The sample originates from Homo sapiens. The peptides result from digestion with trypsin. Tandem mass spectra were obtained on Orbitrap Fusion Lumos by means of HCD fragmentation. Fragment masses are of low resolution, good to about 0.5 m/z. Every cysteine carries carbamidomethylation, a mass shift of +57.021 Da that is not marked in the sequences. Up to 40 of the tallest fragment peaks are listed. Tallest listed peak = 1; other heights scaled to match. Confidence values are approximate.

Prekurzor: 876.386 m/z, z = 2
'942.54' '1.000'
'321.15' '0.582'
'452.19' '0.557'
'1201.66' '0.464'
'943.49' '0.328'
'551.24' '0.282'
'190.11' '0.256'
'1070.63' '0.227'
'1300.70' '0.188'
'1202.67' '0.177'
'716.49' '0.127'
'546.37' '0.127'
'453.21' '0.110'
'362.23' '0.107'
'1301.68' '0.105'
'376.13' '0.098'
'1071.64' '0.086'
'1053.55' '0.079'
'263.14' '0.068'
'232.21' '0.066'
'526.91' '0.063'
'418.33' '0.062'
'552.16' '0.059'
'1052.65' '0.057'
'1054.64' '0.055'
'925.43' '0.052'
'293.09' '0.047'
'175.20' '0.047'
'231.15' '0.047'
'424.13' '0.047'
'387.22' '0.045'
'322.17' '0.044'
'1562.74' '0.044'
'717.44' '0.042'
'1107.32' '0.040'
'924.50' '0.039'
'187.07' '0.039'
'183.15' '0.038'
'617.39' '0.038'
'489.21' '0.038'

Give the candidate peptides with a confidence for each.
(+42.01)-M(+15.99)MMVMQPEGLGAGEGR [very likely, 95%]

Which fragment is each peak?
175.20 is y1; 190.11 is b1; 232.21 is y2; 293.09 is a2; 321.15 is b2; 418.33 is y4; 424.13 is a3; 452.19 is b3; 453.21 is b3 13C; 489.21 is y5; 526.91 is y11-18^2; 546.37 is y6; 551.24 is b4; 552.16 is b4 13C; 716.49 is y8; 717.44 is y8 13C; 924.50 is y10-18; 925.43 is y10-17; 942.54 is y10; 943.49 is y10 13C; 1052.65 is y11-18; 1053.55 is y11-17; 1054.64 is y11-17 13C; 1070.63 is y11; 1071.64 is y11 13C; 1201.66 is y12; 1202.67 is y12 13C; 1300.70 is y13; 1301.68 is y13 13C; 1562.74 is y15

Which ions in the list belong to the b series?
b1, b2, b3 and b4.

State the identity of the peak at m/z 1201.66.
The peak at m/z 1201.66 is assigned to y12, which represents the last 12 residues (MQPEGLGAGEGR), charge 1+.

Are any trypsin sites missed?
None present.